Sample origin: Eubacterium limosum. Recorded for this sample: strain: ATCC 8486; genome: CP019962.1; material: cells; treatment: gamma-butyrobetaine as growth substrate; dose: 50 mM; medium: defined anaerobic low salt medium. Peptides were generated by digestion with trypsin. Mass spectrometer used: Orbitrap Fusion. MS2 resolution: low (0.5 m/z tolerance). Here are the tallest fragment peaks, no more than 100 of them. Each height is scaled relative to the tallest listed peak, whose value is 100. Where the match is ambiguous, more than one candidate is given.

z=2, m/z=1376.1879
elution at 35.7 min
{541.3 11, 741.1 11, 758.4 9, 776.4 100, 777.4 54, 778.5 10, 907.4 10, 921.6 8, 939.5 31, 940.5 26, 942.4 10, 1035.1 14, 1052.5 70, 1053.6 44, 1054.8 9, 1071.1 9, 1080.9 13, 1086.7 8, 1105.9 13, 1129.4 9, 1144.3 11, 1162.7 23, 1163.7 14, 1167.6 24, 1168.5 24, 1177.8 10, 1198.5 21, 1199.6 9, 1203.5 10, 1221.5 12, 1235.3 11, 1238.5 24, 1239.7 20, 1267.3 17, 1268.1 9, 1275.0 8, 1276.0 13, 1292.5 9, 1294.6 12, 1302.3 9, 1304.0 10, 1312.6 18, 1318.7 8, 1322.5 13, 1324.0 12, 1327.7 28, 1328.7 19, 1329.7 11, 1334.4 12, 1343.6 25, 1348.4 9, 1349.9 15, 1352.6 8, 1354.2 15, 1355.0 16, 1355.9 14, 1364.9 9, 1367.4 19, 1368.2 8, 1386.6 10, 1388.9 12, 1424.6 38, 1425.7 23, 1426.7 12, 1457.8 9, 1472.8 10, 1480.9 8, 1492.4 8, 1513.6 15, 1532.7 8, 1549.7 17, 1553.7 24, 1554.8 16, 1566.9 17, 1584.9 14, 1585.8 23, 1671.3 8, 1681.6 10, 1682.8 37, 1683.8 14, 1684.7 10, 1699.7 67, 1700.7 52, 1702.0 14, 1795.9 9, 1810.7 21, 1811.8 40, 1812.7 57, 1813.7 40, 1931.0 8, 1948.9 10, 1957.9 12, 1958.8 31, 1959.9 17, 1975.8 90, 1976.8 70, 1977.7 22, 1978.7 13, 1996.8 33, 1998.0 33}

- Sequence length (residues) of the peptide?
  The peptide has 26 residues.

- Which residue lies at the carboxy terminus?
  It is lysine (K).

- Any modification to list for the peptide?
  Negative.

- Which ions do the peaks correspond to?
  776.4 (y(8)) | 939.5 (y(9)) | 1052.5 (y(10)) | 1167.6 (y(11)) | 1238.5 (y(12)) | 1424.6 (y(13)) | 1553.7 (y(14)) | 1682.8 (y(15)) | 1810.7 (y(16)) | 1996.8 (y(18)) | 1162.7 (y(22)++) | 1198.5 (b(12)) | 1327.7 (b(13)) | 1513.6 (b(14)) | 1584.9 (b(15)) | 1699.7 (b(16)) | 1812.7 (b(17)) | 1975.8 (b(18)) | 758.4 (y(8)-H2O) | 1221.5 (y(12)-NH3) | 1681.6 (b(16)-H2O) | 1795.9 (b(17)-NH3) | 1957.9 (b(18)-H2O) | 1958.8 (b(18)-NH3) | 1367.4 (precursor-H2O++) | 777.4 (y(8) iso1) | 1053.6 (y(10) iso1) | 1199.6 (b(12) iso1) | 1328.7 (b(13) iso1) | 1425.7 (y(13) iso1) | 1554.8 (y(14) iso1) | 1683.8 (y(15) iso1) | 1700.7 (b(16) iso1) | 1813.7 (b(17) iso1) | 1959.9 (b(18)-NH3 iso1) | 1976.8 (b(18) iso1)

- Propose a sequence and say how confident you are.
  SNLLNAAAGEKEEWADLYPAFAATAK
Posterior probability: 99%

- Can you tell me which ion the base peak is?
  The ion observed at m/z 776.4 is y(8). It represents the last 8 residues (PAFAATAK), charge 1+.